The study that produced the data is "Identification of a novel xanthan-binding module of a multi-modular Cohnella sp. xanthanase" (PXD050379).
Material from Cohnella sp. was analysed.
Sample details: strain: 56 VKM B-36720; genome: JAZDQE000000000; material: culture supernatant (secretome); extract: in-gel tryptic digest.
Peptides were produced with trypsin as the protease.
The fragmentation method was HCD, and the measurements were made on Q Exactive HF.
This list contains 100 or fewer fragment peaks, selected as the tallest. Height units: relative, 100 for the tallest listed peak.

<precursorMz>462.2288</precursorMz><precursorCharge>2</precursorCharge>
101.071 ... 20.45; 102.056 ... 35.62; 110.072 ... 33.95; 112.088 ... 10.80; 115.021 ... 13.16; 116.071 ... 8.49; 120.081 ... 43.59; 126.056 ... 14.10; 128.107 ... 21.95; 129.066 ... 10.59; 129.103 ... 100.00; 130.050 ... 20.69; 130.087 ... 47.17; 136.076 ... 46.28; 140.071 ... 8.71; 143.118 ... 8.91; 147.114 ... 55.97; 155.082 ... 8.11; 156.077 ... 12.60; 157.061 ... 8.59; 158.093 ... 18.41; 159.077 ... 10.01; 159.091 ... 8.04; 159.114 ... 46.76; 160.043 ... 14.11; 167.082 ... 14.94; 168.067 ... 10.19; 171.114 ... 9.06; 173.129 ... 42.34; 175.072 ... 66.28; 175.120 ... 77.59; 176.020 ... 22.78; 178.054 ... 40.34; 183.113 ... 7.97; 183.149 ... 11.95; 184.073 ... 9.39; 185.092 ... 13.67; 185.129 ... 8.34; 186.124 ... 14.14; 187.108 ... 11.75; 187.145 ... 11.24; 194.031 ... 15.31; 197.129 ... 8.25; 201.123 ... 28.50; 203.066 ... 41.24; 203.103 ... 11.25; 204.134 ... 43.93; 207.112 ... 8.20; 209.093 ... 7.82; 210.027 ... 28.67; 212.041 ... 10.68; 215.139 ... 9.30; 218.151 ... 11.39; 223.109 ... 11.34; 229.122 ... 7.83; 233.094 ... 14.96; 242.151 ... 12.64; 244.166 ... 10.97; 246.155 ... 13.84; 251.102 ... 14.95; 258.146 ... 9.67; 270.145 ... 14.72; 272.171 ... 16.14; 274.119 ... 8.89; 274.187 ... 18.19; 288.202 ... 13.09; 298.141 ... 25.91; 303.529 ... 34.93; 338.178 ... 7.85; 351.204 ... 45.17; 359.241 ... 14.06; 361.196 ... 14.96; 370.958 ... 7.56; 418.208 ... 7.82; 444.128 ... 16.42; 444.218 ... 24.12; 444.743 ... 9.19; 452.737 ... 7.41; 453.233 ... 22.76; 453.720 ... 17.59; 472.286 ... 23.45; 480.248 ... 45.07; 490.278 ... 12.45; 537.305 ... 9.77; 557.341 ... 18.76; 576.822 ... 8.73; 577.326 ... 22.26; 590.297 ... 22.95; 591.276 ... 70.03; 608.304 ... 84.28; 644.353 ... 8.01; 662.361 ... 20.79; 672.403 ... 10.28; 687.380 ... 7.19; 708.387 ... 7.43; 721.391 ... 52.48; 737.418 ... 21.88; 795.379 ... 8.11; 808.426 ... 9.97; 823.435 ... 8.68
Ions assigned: 101.07 [Imm-Q]; 102.06 [Imm-E]; 120.08 [Imm-F]; 129.10 [y1-H2O]; 130.09 [y1-NH3]; 147.11 [y1]; 175.07 [a2]; 186.12 [y2-H2O]; 187.11 [y2-NH3]; 203.07 [b2]; 204.13 [y2]; 298.14 [b3-H2O]; 351.20 [y3]; 361.20 [y6++]; 444.22 [b4]; 453.72 [prec-NH3++]; 480.25 [y4]; 590.30 [y5-H2O]; 591.28 [y5-NH3]; 608.30 [y5]; 721.39 [y6]; 808.43 [y7]
Peptide candidates: {"DSLQEFGK": "99%"}
Modified residues: none
Mass error: +3.7 ppm
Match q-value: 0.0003
From protein: GatB/YqeY domain-containing protein (KB449_16740, A0ABT6TIH0)
Precursor neutral mass: 922.443 Da
Order not fixed by the main ion series: none